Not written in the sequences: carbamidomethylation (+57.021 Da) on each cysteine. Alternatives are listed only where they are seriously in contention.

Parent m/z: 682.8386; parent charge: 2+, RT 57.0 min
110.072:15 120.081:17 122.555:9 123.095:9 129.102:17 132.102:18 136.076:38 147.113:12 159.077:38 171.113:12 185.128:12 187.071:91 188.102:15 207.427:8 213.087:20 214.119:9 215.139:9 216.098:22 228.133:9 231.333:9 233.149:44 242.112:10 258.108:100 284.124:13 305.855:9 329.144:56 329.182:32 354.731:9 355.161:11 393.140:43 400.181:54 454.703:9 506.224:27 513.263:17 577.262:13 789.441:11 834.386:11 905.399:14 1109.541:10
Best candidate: DAAAAINDYLNTL
Confidence: 0.99
Mods: none
Calculated mass: 1363.6620 Da
Explained intensity: 75%
Backbone bonds with an ion: 8 of 12
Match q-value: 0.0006
Source protein: Glutamate synthase (NADPH), homotetrameric (gltA, E6MJA8)
Residues: 449-461
Taxon: Pseudoramibacter alactolyticus
Observed mass: 1363.663 Da
Explained peaks:
110.072 15 ?
120.081 17 ?
122.555 9 ?
123.095 9 ?
129.102 17 ?
132.102 18 y1
136.076 38 imm(Y)
147.113 12 ?
159.077 38 a2
171.113 12 ?
185.128 12 internal AI
187.071 91 b2
188.102 15 internal NT-CO
207.427 8 ?
213.087 20 ?
214.119 9 internal AAA
215.139 9 y2-H2O
216.098 22 internal NT
228.133 9 internal IN
231.333 9 ?
233.149 44 y2
242.112 10 ?
258.108 100 b3
284.124 13 ?
305.855 9 ?
329.144 56 b4
329.182 32 y3-H2O
354.731 9 ?
355.161 11 ?
393.140 43 internal NDY
400.181 54 b5
454.703 9 ?
506.224 27 internal INDY
513.263 17 b6
577.262 13 ?
789.441 11 ?
834.386 11 y7-H2O
905.399 14 b9
1109.541 10 ?

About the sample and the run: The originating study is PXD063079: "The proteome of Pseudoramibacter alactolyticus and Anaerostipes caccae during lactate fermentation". The study covers Anaerostipes caccae and Pseudoramibacter alactolyticus. Recorded for this sample: material: cells; time: mid-exponential phase. For digestion, trypsin was used. Instrument and fragmentation method: Q Exactive, HCD.